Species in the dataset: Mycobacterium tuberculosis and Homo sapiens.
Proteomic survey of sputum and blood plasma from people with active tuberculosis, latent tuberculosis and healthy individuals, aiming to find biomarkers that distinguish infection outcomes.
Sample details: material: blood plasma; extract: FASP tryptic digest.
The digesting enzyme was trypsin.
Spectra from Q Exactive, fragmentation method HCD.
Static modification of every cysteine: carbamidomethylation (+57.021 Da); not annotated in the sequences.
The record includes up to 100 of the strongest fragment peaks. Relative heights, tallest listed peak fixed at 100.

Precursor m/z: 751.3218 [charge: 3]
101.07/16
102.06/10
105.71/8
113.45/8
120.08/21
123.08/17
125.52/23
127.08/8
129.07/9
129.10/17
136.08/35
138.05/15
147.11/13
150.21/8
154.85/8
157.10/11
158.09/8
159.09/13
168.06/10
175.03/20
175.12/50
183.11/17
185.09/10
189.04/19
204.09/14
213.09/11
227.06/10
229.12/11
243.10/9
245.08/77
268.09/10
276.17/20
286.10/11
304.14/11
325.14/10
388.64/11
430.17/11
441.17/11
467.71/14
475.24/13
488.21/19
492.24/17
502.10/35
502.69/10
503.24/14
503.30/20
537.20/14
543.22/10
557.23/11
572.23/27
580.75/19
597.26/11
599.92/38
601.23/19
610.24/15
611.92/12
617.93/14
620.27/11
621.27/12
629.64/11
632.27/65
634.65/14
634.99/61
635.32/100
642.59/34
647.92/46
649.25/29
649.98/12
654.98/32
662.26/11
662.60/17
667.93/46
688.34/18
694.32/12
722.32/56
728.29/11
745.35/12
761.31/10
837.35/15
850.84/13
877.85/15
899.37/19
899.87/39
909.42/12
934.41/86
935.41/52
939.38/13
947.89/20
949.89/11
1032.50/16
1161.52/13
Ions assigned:
934.41,y8
245.08,b2
632.27,y17(3+)
722.32,y6
175.12,y1
899.87,y16(2+) isotope
947.89,y17(2+)
276.17,y2
899.37,y16(2+)
492.24,y4
101.07,Q immonium
837.35,y7
467.71,y8(2+)
1161.52,y10
850.84,y15(2+)
939.38,y17-NH3(2+)
621.27,y5
227.06,b2-H2O
102.06,a1
158.09,y1-NH3
Ranked matches:
- EDIPPADLSDQVPDTESETR, carrying a calcium ion in place of two protons (+37.947 Da) at an undetermined site - probable
Protein match: Complement C3 (C3, P01024)
Position in protein: 960-979
Precursor neutral mass: 2250.944 Da